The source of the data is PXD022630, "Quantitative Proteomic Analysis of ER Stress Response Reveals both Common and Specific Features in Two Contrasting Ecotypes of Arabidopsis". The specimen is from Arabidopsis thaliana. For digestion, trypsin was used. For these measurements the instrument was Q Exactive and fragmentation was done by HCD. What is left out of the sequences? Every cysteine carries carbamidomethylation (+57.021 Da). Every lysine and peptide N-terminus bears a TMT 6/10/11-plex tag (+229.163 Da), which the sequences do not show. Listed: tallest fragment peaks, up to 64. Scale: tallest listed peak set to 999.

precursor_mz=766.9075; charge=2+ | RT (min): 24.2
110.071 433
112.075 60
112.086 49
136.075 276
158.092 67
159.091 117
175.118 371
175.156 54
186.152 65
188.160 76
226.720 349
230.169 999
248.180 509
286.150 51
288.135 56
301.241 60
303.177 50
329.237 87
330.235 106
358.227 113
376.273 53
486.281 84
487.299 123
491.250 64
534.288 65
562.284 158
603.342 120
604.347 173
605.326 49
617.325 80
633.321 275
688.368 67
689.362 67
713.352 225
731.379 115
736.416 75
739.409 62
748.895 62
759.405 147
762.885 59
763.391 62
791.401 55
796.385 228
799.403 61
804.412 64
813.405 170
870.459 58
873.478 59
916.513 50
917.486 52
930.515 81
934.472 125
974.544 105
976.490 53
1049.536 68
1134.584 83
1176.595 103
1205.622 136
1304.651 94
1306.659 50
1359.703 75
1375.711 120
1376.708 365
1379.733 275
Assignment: QQMAALTWAQR - confident
Mods: only the fixed ones
Formula: C64[13C]4H110N19[15N]O18S
Intensity explained: 27%
Precursor neutral mass: 1531.800 Da
Fragment annotation: Imm-R-NH3 112.09; y(1)-NH3 158.09; Imm-W 159.09; y(1) 175.12; cleaved tag 230.17; y(2)-NH3 286.15; y(2) 303.18; a(1) 330.24; b(1) 358.23; b(2) 486.28; b(3) 617.33; b(4) 688.37; b(5) 759.41; y(8) 916.51